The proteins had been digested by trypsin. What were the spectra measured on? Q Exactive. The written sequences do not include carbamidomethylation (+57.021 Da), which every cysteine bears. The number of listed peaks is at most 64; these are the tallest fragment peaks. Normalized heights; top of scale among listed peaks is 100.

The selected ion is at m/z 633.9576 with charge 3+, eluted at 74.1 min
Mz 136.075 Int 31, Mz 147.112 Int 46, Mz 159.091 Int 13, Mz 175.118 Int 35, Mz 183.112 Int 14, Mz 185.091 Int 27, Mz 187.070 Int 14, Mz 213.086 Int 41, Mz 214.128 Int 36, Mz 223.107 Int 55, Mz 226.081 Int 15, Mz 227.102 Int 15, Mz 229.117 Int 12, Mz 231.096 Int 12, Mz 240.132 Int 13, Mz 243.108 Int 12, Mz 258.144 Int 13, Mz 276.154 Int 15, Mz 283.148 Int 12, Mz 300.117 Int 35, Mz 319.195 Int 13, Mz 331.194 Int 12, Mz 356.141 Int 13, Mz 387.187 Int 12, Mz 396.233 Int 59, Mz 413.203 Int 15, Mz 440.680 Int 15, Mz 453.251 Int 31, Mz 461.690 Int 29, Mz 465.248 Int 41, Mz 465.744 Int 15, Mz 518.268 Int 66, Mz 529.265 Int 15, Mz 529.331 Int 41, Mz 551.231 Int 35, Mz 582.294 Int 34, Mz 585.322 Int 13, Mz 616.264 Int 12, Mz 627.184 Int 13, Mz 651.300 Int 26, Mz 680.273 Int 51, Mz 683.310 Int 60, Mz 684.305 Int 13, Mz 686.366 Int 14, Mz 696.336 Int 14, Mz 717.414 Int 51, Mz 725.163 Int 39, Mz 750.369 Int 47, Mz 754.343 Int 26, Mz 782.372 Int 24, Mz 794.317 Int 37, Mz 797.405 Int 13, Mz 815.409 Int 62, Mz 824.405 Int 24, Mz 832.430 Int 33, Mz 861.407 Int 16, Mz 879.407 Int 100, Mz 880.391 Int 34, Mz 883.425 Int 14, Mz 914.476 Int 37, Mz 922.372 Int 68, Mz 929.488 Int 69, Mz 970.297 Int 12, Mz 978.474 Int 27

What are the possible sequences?
RGS(ph)IGENQVEVM(ox)VEEK
Confidence: confident

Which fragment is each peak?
[(147.112, "y1"), (276.154, "y2"), (651.300, "y5"), (750.369, "y6"), (879.407, "y7"), (978.474, "y8"), (214.128, "b2"), (551.231, "b5"), (680.273, "b6"), (794.317, "b7"), (922.372, "b8"), (461.690, "b8 2+"), (258.144, "y2-H2O"), (387.187, "y3-H2O"), (686.366, "y6-CH4SO"), (815.409, "y7-CH4SO"), (914.476, "y8-CH4SO"), (283.148, "b3-H3PO4"), (396.233, "b4-H3PO4"), (453.251, "b5-H3PO4"), (582.294, "b6-H3PO4"), (696.336, "b7-H3PO4")]

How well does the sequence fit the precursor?
Compared with the calculated m/z (633.9554), the error amounts to +3.4 ppm.